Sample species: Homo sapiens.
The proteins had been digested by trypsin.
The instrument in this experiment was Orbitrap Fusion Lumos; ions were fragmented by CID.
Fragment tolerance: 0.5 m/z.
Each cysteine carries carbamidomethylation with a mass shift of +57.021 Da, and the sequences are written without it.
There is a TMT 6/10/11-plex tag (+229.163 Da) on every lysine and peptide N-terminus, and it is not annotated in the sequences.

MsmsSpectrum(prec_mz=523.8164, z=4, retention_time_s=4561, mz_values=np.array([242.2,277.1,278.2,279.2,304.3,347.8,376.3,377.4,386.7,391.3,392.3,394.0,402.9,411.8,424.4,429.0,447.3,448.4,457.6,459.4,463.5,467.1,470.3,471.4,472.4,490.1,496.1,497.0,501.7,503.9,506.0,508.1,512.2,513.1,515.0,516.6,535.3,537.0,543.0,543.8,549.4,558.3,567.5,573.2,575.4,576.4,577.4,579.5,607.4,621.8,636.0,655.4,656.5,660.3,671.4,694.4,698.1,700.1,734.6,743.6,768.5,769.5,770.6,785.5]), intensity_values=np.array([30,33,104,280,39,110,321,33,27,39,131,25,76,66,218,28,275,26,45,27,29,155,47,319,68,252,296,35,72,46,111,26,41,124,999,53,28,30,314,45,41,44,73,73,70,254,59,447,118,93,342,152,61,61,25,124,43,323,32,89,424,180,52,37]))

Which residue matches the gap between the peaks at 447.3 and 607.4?
Measured gap 160.1 versus residue mass 160.0: a match to cysteine (C) with carbamidomethylation.

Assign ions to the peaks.
* 376.3 = y1 +K
* 447.3 = y2 +A
* 607.4 = y3 +C
* 694.4 = y4 +S
* 347.8 = y4²⁺
* 579.5 = b7²⁺
* 636.0 = b8²⁺ +I
* 700.1 = b9²⁺ +Q
* 743.6 = b10²⁺ +S
* 377.4 = y1 M+1
* 448.4 = y2 M+1

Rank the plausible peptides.
KIEATGVIQSCAK (prob. 0.99)